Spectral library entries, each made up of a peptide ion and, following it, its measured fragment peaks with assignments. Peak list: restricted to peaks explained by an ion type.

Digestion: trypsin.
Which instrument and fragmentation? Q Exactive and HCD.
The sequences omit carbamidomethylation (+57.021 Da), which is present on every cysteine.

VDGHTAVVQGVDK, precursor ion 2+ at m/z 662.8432
101.071 79 immonium Q
110.071 84 immonium H
129.102 100 y1-H2O
130.086 52 y1-NH3
147.112 90 y1
167.092 30 int. GH-CO
187.107 16 a2
195.087 57 int. GH
244.129 25 a3
245.112 16 y2-NH3
262.139 87 y2
371.226 15 int. TAVV
381.187 50 a4
409.184 28 b4
418.231 48 y4
492.223 20 b5-H2O
518.279 16 y10-H2O^2
527.286 16 y10^2
529.263 17 y5-NH3
546.288 20 y5
546.790 32 y11-H2O^2
563.258 20 b6-H2O
581.266 27 b6
604.796 23 y12-NH3^2
645.346 30 y6
653.845 43 precursor-H2O^2
654.335 21 precursor-NH3^2
680.328 19 b7
744.416 23 y7
815.467 47 y8
916.511 53 y9
Conf.: 99%

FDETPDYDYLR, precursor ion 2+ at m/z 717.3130
102.055 8 immonium E
120.081 100 immonium F
136.075 25 immonium Y
158.091 3 y1-NH3
175.119 20 y1
185.091 10 int. PD-CO
213.086 20 int. PD
231.097 6 int. ET
235.107 32 a2
245.074 11 int. DE
263.102 56 b2
288.203 4 y2
328.112 7 int. DET-H2O
346.123 13 int. DET
392.143 14 b3
451.264 24 y3
471.218 15 y7^2
475.179 3 b4-H2O
491.175 6 int. PDYD
493.189 4 b4
566.289 6 y4
729.355 34 y5
844.376 12 y6
941.433 66 y7
1042.477 8 y8
1171.512 5 y9
Conf.: 99%

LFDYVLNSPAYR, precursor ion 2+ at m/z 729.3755
120.081 87 immonium F
136.075 71 immonium Y
141.102 4 int. PA-CO
158.092 4 y1-NH3
169.096 8 int. PA
175.118 30 y1
185.091 4 int. SP
185.165 9 int. VL-CO
213.159 11 int. VL
228.133 4 int. LN
233.164 78 a2
235.106 5 int. AY
235.144 11 int. YV-CO
251.102 26 int. DY-CO
261.158 32 b2
263.102 14 int. FD
263.137 9 int. YV
279.096 27 int. DY
321.155 4 y2-NH3
332.160 4 int. PAY
338.182 5 y2
376.185 66 b3
378.165 20 int. DYV
426.164 18 int. FDY
489.244 10 y4-NH3
491.245 4 int. DYVL
506.272 26 y4
511.251 18 a4
525.230 4 int. FDYV
539.247 4 b4
593.302 33 y5
690.313 9 y6-NH3
707.342 51 y6
803.398 7 y7-NH3
820.428 100 y7
919.496 44 y8
1082.558 13 y9
1197.580 27 y10
Conf.: 99%

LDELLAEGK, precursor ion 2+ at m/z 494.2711
102.055 14 immonium E
129.102 38 y1-H2O
130.086 14 y1-NH3
147.113 15 y1
157.133 18 int. LA-CO
185.128 14 int. LA
186.124 14 y2-H2O
201.086 7 int. AE
201.122 86 a2
204.133 88 y2
215.139 10 int. EL-CO
217.081 7 int. DE-CO
227.176 8 int. LL
229.117 100 b2
243.133 21 int. EL
245.075 34 int. DE
298.208 6 int. LLA
315.165 50 y3-H2O
330.166 7 a3
333.175 38 y3
340.149 8 b3-H2O
358.159 54 b3
404.212 67 y4
517.295 55 y5
630.378 26 y6
741.410 11 y7-H2O
759.419 31 y7
874.448 42 y8
Conf.: 99%